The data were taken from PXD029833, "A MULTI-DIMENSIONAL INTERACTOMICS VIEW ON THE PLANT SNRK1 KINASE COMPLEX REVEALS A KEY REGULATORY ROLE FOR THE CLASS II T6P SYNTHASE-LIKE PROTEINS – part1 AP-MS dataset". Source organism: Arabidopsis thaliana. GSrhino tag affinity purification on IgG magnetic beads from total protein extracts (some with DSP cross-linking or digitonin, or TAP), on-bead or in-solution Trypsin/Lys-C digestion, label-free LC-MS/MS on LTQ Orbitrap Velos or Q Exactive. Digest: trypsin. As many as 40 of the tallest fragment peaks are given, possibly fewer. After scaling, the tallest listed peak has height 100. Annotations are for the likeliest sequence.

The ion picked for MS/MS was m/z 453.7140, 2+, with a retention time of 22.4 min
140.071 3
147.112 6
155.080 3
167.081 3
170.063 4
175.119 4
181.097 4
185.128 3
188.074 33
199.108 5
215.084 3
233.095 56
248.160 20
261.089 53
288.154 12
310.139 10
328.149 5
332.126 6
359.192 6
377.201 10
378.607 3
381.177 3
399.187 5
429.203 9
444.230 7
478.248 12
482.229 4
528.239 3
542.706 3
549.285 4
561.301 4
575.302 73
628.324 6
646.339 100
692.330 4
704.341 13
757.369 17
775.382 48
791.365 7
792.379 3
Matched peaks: 147.112 = y1 | 181.097 = PT-H2O internal | 199.108 = PT internal | 233.095 = a2 | 248.160 = y2 | 261.089 = b2 | 288.154 = y5^2 | 310.139 = PTE-H2O internal | 328.149 = PTE internal | 332.126 = b3 | 359.192 = y3-H2O | 377.201 = y3 | 399.187 = EAPT internal | 478.248 = y4 | 575.302 = y5 | 628.324 = y6-H2O | 646.339 = y6 | 757.369 = y7-H2O | 775.382 = y7
Suggested sequence: MEAPTETK [secure]
Modified residues: none | Elemental formula: C37H63N9O15S | Bond coverage: 7 of 7 | Residues whose order the peaks leave open: none